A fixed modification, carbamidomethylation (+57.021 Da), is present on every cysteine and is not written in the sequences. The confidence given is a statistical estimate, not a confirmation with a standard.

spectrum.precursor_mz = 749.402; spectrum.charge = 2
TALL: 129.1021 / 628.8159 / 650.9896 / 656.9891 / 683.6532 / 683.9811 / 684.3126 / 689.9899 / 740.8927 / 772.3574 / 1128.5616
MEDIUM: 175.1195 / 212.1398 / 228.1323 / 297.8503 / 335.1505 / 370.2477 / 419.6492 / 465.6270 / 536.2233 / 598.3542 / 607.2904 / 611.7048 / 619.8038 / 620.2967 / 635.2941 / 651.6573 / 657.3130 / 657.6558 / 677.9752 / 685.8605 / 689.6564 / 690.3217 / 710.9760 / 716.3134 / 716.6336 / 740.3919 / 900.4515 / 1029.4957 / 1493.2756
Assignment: KIQVEKHVSNCR (0.99)
PTMs: only the fixed ones | Formula: C62H108N22O19S | Monoisotopic mass: 1496.7882 Da | Share of listed intensity explained: 38% | Bonds covered: 9 of 11 | Source protein: Cell growth-regulating nucleolar protein (Lyar, Q08288) | Residues: 15-26 | Precursor neutral mass: 1496.789 Da | Order not shown by the fragments: K1-I2, S9-N10
Annotated peaks: y1 175.12, y2 335.15, y4 536.22, y5 635.29, y6 772.36, y7 900.45, y8 1029.50, y9 1128.56, y10^2+ 628.82, b3 370.25, b5 598.35, y10-H2O^2+ 619.80, y10-NH3^2+ 620.30, precursor-H2O^2+ 740.39, precursor-NH3^2+ 740.89

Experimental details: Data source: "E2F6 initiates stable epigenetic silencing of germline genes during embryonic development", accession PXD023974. The sample derives from Mus musculus. Conditions of this sample: strain: E14TG2a embryonic stem cells; material: nuclear extract; genotype: 3xHA-E2F6 expressing; treatment: anti-HA immunoprecipitation. The peptides were measured on Q Exactive Plus.